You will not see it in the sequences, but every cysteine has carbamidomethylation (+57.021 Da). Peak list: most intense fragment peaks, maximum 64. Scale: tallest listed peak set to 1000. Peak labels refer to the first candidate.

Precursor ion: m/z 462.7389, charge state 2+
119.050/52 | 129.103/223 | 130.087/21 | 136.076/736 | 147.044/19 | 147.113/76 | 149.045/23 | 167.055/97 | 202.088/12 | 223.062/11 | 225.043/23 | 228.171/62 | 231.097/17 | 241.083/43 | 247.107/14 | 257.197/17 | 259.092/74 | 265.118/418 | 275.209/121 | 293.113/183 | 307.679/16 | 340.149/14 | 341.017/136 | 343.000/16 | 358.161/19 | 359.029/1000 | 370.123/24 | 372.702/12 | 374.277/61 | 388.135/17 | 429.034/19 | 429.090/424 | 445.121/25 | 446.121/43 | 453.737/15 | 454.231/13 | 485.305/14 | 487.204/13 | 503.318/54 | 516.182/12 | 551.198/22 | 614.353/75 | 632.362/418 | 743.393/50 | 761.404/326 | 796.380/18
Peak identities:
147.11,y_1 +K
275.21,y_2 +K
374.28,y_3 +V
503.32,y_4 +E
632.36,y_5 +E
761.40,y_6 +E
293.11,b_2 +YE
551.20,b_4 +EE
129.10,y_1-H2O
130.09,y_1-NH3
257.20,y_2-H2O
485.31,y_4-H2O
614.35,y_5-H2O
307.68,y_5-H2O(2+)
743.39,y_6-H2O
265.12,a_2
453.74,p-H2O(2+)
228.17,internal VK
231.10,internal EE-CO
241.08,internal EE-H2O
259.09,internal EE
340.15,internal EEV-H2O
358.16,internal EEV
370.12,internal EEE-H2O
388.14,internal EEE
487.20,internal EEEV
136.08,imm(Y)
Possible sequences:
- YEEEVKK: 0.99
Modified residues: none; Formula: C41H65N9O15; Protein's organism: Homo sapiens; Precursor neutral mass: 923.463 Da; Order not shown by the fragments: none

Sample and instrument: The biological material was derived from Homo sapiens. Fragmentation mode: HCD.